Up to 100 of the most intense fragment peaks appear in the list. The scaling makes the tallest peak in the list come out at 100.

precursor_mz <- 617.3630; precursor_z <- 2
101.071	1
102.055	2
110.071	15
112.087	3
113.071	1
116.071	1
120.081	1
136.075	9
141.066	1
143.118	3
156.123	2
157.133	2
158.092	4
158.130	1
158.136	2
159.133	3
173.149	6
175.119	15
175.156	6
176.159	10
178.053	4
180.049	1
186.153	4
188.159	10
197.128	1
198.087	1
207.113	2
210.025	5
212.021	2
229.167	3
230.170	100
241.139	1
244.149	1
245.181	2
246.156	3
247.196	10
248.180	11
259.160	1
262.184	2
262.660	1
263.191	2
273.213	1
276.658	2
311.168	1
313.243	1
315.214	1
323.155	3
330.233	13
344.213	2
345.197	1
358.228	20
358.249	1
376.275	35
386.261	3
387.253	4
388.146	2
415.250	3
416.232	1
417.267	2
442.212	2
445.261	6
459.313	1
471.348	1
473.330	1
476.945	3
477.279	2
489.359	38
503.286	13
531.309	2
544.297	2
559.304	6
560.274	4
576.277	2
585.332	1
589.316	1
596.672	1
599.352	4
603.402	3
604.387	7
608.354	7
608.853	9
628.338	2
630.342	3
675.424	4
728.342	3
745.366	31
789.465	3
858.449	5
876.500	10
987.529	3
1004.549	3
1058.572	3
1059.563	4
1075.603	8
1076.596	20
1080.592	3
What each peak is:
376.275  y_1
489.359  y_2
604.387  y_3
675.424  y_4
789.465  y_5
876.500  y_6
358.228  b_1
445.261  b_2
559.304  b_3
630.342  b_4
745.366  b_5
858.449  b_6
471.348  y_2-H2O
728.342  b_5-NH3
330.233  a_1
417.267  a_2
531.309  a_3
608.354  prec-H2O²⁺
608.853  prec-NH3²⁺
388.146  internal SNAD
101.071  Q immonium
230.170  cleaved tag
Peptide: (tmt)-QSNADIK(tmt) (0.99)
Elemental formula: C47[13C]8H94N12[15N]2O17 | Precursor mass error: -1.3 ppm | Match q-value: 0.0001 | Protein match: Dedicator of cytokinesis protein 11 (Dock11, A2AF47) | Position in protein: 796-802 | Organism: Mus musculus

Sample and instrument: Taxonomy: Mus musculus. Digestion enzyme: trypsin. Recorded with HCD fragmentation (instrument: Q Exactive Plus).